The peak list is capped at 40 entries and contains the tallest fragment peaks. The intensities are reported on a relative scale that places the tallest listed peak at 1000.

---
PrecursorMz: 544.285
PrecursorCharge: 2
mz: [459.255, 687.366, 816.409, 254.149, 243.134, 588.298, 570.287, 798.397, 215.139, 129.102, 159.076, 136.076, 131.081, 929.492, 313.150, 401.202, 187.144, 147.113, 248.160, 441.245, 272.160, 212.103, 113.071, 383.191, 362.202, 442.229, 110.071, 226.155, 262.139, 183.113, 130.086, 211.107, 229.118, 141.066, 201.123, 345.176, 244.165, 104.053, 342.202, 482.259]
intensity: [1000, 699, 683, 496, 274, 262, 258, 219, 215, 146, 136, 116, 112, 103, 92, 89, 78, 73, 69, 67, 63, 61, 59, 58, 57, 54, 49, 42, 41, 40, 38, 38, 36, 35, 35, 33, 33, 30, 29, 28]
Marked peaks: 147.113 y1 +K, 248.160 y2 +T, 362.202 y3 +N, 459.255 y4 +P, 588.298 y5 +E, 687.366 y6 +V, 816.409 y7 +E, 929.492 y8 +I, 159.076 b2 +GT, 272.160 b3 +I, 401.202 b4 +E, 129.102 y1-H2O, 130.086 y1-NH3, 345.176 y3-NH3, 441.245 y4-H2O, 442.229 y4-NH3, 570.287 y5-H2O, 798.397 y7-H2O, 141.066 b2-H2O, 254.149 b3-H2O, 383.191 b4-H2O, 482.259 b5-H2O, 131.081 a2, 244.165 a3, 187.144 int(TI-CO), 201.123 int(EV-CO), 211.107 int(EV-H2O), 212.103 int(PN), 215.139 int(TI), 229.118 int(EV), 243.134 int(IE), 313.150 int(PNT), 342.202 int(IEV)
Candidate peptides:
  GTIEVEPNTK 0.99
Explained intensity: 94%; Protein's organism: Synechocystis sp.; Neutral mass: 1086.555 Da

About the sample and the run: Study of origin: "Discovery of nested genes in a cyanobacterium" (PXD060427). Species: Synechocystis sp. PCC 6803. Experimental condition: strain: PCC 6803 wild type; material: cells; genotype: wild type carrying rhamnose-inducible FLAG-tagged protein plasmid; medium: CD medium, high-density cultivation; time: 24 h after rhamnose induction; extract: anti-FLAG co-immunoprecipitation eluate. Peptides were generated by digestion with trypsin. The spectra were recorded on Q Exactive HF. Fragments with a clear isotope pattern were recalculated as singly charged ions.